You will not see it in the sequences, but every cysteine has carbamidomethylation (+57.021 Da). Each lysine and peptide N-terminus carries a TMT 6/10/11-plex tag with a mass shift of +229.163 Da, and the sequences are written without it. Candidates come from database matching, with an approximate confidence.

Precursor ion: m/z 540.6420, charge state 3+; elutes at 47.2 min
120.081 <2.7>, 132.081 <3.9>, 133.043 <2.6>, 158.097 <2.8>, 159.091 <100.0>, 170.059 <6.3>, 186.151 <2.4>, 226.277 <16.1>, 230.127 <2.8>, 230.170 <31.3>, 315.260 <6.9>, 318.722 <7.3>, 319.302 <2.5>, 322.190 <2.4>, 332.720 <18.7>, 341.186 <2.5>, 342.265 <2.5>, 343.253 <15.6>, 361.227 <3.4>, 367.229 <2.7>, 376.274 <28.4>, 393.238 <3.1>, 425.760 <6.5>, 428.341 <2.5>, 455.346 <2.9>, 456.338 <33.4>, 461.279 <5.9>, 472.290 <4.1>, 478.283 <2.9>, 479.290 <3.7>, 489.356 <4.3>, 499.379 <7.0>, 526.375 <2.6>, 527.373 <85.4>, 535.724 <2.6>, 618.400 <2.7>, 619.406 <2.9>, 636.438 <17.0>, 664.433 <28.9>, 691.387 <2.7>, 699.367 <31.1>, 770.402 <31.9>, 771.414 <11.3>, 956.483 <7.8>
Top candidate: ILAHWACYK (99%)
Modified residues: only the fixed ones
Chemical formula: C71[13C]8H120N16[15N]2O16S
Calculated mass: 1618.9059 Da
Precursor error: -1.1 ppm
Bonds covered: 7 of 8
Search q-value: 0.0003
Protein match: Vacuolar protein sorting-associated protein 16 homolog (VPS16, Q9H269)
Fragment matches:
m/z 133.04: imm C(cam)
m/z 159.09: imm W
m/z 230.17: whole tag
m/z 315.26: a_1
m/z 332.72: b_4²⁺
m/z 343.25: b_1
m/z 376.27: y_1
m/z 425.76: b_5²⁺
m/z 428.34: a_2
m/z 456.34: b_2
m/z 461.28: b_6²⁺
m/z 499.38: a_3
m/z 527.37: b_3
m/z 636.44: a_4
m/z 664.43: b_4
m/z 699.37: y_3
m/z 770.40: y_4
m/z 956.48: y_5

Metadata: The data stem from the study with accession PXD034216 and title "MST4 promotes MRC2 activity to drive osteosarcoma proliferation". Sample from Homo sapiens. Sample details: strain: SaOS-2; material: osteosarcoma cells; tmt mix: MST4 overexpression and empty vector control, three replicates each. Proteins were cut into peptides with trypsin. Instrument used: Orbitrap Fusion. Fragmentation used: HCD.